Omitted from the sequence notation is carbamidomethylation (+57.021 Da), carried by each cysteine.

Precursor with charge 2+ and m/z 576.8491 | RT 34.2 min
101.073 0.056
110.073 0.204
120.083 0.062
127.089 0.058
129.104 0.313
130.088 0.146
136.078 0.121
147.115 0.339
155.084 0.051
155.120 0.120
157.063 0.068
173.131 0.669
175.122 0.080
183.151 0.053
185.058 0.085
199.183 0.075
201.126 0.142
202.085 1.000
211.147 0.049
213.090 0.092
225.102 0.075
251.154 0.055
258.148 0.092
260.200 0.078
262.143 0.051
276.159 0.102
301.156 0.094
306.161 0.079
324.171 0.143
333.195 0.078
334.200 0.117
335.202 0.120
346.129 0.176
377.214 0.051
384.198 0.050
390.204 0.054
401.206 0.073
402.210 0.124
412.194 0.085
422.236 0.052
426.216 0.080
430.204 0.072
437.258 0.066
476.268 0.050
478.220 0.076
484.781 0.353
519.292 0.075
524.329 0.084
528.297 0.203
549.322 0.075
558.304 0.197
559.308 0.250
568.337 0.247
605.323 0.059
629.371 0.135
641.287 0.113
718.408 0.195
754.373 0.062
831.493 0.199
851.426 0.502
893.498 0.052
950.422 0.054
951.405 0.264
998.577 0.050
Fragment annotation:
* 147.12 = y1
* 260.20 = y2
* 629.37 = y6
* 998.58 = y10
* 155.12 = b1
* 524.33 = b5
* 893.50 = b9
* 129.10 = y1-H2O
* 130.09 = y1-NH3
* 258.15 = y5-NH3++
* 568.34 = prec-NH3++
Best hit: [+26.0157]-KGVNVPNASIK
Confidence: unlikely

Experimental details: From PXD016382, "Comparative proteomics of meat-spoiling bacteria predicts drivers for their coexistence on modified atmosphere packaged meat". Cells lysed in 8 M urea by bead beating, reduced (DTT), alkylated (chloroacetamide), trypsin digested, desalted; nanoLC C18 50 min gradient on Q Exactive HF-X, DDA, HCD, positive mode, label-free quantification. Conditions of this sample: material: bacterial cells; medium: meat simulation medium; time: exponential growth phase. Cleavage enzyme: trypsin. Peptides were fragmented with HCD and the spectra were recorded on Q Exactive HF-X.